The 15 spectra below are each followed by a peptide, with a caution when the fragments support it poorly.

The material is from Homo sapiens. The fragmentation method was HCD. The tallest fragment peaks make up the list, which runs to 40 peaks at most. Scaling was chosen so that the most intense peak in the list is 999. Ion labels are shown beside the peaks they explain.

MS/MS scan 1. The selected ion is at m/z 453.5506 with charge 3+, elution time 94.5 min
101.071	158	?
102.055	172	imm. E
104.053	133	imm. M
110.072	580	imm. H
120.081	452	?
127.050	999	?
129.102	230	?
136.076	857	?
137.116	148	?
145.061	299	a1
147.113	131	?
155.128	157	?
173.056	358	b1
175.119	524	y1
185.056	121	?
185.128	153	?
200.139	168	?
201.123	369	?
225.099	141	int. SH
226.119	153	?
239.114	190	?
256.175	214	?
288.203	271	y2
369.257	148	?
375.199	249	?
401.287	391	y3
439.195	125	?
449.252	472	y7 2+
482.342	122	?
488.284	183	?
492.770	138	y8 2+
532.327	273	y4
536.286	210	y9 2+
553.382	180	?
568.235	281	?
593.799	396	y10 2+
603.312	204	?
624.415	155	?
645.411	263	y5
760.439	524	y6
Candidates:
#1 [+43.0058]-EDSSHDLMLLR, high
Mods: carbamylation on the N-terminus; Formula: C55H91N17O21S; Matched intensity: 46%

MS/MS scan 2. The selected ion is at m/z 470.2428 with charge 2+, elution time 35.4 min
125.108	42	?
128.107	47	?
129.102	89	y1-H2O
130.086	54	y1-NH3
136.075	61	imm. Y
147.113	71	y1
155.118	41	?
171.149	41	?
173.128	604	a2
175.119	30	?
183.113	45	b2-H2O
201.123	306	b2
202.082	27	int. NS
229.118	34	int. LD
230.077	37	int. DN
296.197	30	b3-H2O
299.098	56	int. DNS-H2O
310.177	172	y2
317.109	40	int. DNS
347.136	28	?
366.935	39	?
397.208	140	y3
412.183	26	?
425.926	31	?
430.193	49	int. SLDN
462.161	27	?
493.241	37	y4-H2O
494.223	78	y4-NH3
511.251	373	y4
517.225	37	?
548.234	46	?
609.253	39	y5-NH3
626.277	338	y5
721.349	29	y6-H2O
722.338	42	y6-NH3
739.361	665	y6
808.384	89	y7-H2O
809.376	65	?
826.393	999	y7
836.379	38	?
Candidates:
#1 ISLDNSYK, high
Mods: none; Formula: C41H66N10O15; Matched intensity: 89%

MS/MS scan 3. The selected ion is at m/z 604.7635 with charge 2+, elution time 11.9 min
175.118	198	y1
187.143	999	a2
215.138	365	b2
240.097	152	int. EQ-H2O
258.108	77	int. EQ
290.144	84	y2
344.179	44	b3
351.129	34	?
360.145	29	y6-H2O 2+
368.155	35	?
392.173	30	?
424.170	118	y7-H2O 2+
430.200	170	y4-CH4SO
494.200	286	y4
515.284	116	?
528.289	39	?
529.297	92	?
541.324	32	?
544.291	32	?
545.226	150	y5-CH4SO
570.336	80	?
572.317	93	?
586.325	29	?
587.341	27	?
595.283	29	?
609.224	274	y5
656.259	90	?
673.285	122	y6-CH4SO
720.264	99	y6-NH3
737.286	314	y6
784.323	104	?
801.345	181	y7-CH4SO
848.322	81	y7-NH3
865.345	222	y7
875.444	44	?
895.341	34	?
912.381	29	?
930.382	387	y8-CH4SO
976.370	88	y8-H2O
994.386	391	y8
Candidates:
#1 TLEQQDGM[+15.9949]DR, high
Mods: oxidation on M8; Formula: C46H77N15O21S; Matched intensity: 83%

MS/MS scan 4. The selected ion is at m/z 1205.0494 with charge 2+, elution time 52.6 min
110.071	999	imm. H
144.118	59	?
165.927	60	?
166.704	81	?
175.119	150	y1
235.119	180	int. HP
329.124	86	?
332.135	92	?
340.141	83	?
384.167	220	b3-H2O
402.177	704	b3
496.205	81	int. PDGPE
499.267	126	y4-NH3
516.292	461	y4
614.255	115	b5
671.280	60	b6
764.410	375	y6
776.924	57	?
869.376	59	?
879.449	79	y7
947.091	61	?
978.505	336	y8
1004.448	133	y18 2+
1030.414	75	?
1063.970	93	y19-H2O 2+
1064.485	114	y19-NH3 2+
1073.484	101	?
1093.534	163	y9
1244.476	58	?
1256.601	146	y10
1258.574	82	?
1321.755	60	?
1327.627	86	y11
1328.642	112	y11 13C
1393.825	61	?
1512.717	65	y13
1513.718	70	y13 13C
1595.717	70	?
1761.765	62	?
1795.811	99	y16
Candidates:
#1 TYHPDGPEGQAYDVDFTPPFR, high
Mods: none; Formula: C110H149N27O35; Matched intensity: 80%

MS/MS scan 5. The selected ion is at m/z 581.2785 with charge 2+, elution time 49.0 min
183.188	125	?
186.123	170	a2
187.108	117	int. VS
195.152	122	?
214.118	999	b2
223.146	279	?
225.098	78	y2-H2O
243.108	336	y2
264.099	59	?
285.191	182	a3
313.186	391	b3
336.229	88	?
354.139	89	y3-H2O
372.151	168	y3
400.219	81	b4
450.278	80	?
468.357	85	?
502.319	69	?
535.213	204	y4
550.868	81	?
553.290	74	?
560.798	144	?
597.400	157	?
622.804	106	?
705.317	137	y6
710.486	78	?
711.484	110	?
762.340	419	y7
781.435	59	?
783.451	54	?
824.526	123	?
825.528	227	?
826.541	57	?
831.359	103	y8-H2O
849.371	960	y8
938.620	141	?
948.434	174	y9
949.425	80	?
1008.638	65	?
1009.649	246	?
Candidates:
#1 [+43.0058]-GLVSGGLYESH, high
Mods: carbamylation on the N-terminus; Formula: C50H76N14O18; Matched intensity: 63%

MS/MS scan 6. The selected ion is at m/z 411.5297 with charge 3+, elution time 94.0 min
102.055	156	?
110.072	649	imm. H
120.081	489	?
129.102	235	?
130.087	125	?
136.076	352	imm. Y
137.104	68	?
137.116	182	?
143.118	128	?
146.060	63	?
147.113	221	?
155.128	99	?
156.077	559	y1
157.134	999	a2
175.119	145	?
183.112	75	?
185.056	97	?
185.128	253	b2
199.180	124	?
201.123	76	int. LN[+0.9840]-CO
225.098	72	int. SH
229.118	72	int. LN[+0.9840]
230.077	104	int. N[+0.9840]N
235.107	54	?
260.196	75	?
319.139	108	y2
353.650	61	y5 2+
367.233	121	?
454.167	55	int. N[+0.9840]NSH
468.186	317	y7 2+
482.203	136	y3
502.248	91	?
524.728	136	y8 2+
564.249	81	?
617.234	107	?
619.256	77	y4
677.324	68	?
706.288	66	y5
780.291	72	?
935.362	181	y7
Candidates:
#1 ALLN[+0.9840]NSHYYH, low
#2 ALLNN[+0.9840]SHYYH, low

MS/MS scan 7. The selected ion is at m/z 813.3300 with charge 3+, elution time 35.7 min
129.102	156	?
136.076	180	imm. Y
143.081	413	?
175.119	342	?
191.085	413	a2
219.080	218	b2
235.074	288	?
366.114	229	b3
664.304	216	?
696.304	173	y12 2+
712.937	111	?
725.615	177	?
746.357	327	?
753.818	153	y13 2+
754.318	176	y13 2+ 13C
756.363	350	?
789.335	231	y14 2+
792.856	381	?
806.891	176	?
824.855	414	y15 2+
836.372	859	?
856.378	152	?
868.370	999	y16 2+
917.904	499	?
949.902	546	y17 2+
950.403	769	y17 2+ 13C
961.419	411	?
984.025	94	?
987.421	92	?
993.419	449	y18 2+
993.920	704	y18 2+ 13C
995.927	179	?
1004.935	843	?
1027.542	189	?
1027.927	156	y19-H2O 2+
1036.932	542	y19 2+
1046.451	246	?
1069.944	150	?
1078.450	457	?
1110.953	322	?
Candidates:
#1 SMM[+15.9949]SSYSAADRSMMSSYTADRS, low
#2 SM[+15.9949]MSSYSAADRSMMSSYTADRS, very low

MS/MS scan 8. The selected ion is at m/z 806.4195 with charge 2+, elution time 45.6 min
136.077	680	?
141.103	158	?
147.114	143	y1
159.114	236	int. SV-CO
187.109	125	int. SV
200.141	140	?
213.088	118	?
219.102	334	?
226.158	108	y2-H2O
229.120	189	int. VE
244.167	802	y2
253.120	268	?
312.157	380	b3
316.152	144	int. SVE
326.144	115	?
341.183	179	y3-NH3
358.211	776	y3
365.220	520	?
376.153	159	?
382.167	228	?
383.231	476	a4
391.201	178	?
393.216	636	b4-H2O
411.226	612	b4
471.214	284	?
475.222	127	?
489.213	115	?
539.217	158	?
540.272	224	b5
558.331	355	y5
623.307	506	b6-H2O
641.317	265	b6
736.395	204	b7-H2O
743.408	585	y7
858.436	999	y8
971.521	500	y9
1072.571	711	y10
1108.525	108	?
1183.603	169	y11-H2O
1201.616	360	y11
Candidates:
#1 [-17.0265]-QLSVETLDGQSINPK, high
Mods: cyclisation to pyroglutamate on the N-terminus; Formula: C69H114N18O26; Matched intensity: 72%

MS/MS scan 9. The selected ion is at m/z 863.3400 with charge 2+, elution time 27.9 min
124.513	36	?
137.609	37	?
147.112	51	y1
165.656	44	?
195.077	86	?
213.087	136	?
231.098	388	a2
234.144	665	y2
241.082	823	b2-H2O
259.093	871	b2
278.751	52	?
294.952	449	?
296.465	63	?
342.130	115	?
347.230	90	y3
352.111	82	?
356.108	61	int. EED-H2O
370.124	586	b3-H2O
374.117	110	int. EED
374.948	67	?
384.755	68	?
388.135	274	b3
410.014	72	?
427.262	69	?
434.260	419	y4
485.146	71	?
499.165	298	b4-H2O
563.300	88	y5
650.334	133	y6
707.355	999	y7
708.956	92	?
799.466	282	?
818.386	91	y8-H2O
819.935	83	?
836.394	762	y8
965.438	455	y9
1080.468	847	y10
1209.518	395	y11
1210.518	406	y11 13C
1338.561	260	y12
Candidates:
#1 EEEEEDEEGSESISK, fairly high
Mods: none; Formula: C67H104N16O37; Matched intensity: 83%

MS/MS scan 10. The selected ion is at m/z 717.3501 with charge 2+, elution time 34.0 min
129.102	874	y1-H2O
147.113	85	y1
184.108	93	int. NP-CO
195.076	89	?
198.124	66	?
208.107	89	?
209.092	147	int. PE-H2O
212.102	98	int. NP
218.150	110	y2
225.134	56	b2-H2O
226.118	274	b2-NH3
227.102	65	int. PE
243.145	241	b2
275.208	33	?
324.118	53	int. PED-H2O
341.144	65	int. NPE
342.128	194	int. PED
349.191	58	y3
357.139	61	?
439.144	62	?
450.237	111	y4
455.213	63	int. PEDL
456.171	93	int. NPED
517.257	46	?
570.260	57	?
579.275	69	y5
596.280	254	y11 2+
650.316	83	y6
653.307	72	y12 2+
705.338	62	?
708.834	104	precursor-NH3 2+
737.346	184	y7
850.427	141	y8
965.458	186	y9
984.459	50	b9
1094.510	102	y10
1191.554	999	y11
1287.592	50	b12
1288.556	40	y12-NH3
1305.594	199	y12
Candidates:
#1 KNPEDLSAETMAK, high
Mods: none; Formula: C59H100N16O23S; Matched intensity: 90%

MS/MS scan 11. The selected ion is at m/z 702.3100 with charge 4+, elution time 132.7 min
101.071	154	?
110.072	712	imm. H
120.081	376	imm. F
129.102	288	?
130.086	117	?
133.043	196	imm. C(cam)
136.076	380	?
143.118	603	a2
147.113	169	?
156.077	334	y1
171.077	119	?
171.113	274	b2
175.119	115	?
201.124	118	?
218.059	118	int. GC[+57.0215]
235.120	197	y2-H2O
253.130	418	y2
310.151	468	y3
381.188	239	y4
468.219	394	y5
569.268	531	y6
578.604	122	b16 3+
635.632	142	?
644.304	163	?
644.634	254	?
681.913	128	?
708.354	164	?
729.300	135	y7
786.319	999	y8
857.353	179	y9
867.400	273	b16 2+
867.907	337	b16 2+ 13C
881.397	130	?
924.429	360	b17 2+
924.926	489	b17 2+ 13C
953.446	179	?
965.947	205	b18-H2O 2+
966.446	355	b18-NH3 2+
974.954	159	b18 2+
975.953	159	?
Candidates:
#1 GLTEGLHGFHVHEFGDNTAGC[+57.0215]TSAGPH via the M+1 peak, medium
#2 GLTEGLHGFHVHEFGDN[+0.9840]TAGC[+57.0215]TSAGPH, very low

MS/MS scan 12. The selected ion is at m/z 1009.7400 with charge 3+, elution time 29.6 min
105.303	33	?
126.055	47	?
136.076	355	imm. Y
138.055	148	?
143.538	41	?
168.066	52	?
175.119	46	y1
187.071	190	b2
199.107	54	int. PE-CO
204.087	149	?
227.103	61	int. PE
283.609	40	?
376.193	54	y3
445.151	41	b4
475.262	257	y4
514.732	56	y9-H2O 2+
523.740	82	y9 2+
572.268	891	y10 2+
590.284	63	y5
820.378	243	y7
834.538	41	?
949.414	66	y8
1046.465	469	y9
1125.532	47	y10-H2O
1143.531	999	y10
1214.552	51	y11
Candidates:
#1 GEEETENNDSETAEN[+0.9840]YAPPETEDVSNR, very low
#2 GEEETEN[+0.9840]NDSETAENYAPPETEDVSNR, very low
#3 GEEETENN[+0.9840]DSETAENYAPPETEDVSNR, very low

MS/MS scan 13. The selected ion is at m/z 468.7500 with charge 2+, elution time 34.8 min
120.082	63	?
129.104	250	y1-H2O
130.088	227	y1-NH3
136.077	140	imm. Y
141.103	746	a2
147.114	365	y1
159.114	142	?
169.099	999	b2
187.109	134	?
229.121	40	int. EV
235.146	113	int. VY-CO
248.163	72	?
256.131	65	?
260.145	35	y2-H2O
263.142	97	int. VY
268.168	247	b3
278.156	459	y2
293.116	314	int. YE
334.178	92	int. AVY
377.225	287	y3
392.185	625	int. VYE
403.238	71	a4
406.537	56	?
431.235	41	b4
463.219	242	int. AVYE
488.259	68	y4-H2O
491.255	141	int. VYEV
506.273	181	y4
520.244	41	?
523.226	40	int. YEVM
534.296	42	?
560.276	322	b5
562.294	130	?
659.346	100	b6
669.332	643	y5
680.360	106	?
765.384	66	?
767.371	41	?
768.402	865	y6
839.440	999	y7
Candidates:
#1 PAVYEVMK, high
Mods: none; Formula: C43H69N9O12S; Matched intensity: 90%

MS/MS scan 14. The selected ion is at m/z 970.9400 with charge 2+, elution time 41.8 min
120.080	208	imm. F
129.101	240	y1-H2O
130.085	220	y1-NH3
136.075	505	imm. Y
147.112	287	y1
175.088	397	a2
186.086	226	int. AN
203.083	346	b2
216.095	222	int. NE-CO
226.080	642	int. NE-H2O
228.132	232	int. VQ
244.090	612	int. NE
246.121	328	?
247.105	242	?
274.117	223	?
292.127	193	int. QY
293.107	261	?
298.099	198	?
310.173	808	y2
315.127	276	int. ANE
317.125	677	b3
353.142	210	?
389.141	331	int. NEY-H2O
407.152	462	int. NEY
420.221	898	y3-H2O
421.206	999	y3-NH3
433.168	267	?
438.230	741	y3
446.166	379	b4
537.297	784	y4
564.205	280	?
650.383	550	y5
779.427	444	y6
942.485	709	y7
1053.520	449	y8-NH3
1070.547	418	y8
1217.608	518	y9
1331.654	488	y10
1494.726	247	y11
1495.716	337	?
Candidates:
#1 MANEYNFQYELVQYK via the M+1 peak, fairly high
Mods: none; Formula: C89H126N20O27S; Matched intensity: 86%

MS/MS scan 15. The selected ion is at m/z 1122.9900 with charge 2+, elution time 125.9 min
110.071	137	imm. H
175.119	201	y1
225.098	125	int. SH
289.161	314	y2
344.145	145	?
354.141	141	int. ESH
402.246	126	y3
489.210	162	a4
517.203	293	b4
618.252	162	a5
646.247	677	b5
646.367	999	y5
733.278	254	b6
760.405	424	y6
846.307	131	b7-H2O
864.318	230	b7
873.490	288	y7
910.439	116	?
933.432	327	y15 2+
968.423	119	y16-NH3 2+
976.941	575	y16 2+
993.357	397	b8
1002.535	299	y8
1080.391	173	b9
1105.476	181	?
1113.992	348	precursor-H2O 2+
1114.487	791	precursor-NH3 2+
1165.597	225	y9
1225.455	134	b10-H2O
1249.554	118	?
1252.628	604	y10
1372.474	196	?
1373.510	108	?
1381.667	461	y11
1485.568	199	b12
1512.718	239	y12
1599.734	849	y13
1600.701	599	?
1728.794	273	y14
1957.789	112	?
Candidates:
#1 YESHESMESYELNPFINR, high
Mods: none; Formula: C98H141N25O34S; Matched intensity: 87%